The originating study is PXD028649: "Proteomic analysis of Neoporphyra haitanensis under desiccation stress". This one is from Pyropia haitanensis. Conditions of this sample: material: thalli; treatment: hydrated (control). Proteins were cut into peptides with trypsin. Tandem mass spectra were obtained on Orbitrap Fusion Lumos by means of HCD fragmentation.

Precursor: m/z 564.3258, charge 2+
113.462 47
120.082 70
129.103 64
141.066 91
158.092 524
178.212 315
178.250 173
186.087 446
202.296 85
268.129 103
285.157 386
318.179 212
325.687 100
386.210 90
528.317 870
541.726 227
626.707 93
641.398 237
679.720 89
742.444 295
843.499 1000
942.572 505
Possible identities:
1. NAVTTLPLGGGK - 99%
PTMs: none | Monoisotopic mass: 1126.6346 Da | Matched intensity: 79% | Neutral mass: 1126.637 Da | Residues the ladder does not order: N1-A2, P7-L8, G9-K12
Annotated peaks: y1-H2O = 129.10 | a2 = 158.09 | b2 = 186.09 | b3-NH3 = 268.13 | b3 = 285.16 | y4 = 318.18 | b4 = 386.21 | y6 = 528.32 | y7 = 641.40 | y8 = 742.44 | y9 = 843.50 | y10 = 942.57